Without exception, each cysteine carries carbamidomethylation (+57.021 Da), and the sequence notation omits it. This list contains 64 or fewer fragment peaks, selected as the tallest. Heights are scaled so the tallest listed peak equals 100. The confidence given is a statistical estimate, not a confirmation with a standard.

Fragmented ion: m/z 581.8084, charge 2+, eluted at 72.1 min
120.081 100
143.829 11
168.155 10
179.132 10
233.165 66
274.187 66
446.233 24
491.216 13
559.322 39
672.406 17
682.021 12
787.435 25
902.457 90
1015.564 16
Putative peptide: FLDDILGDVR (0.99)
Modifications: none
Molecular formula: C52H83N13O17
Calculated monoisotopic mass: 1161.6030 Da
Mass error: -0.6 ppm
Share of listed intensity explained: 88%
Protein: arginine--tRNA ligase (AO090026000140, Q2UFN1)
Peak annotations:
  274.19 y2
  446.23 y4
  559.32 y5
  672.41 y6
  787.44 y7
  902.46 y8
  491.22 b4
  233.17 a2
  120.08 imm(F)

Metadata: The study covers Lathyrus oleraceus and Aspergillus oryzae RIB40. Sample conditions: material: aqueous extract of colonized pea; time: 7 days; medium: whole yellow pea (solid-state fermentation). Proteins were digested with trypsin. Measured on Orbitrap Exploris 480.